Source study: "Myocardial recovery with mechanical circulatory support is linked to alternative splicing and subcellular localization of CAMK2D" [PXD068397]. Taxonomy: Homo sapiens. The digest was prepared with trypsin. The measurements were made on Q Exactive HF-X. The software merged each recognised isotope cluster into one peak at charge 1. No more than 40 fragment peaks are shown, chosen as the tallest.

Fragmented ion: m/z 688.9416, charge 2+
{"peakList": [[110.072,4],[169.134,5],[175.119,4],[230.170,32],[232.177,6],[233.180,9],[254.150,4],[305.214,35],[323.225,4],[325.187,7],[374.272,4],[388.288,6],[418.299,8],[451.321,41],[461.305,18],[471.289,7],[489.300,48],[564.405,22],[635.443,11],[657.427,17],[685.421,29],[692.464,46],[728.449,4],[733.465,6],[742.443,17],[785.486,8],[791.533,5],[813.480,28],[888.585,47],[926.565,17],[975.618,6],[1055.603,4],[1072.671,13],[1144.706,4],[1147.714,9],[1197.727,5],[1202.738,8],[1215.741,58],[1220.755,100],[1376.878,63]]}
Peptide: [TMTpro]-PSPVGALK[TMTpro]
ID confidence: near certain
Precursor mass error: +0.2 ppm
Matched intensity: 63%
Bonds covered: 7 of 7
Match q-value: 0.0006
Neutral mass: 1375.869 Da
Peak identities: 254.150 (int PVG), 305.214 (cleaved tag), 325.187 (int PVGA), 374.272 (a1), 451.321 (y1), 461.305 (a2), 471.289 (b2-H2O), 489.300 (b2), 564.405 (y2), 635.443 (y3), 657.427 (a4), 685.421 (b4), 692.464 (y4), 742.443 (b5), 785.486 (a6), 791.533 (y5), 813.480 (b6), 888.585 (y6), 926.565 (b7), 975.618 (y7), 1376.878 (p)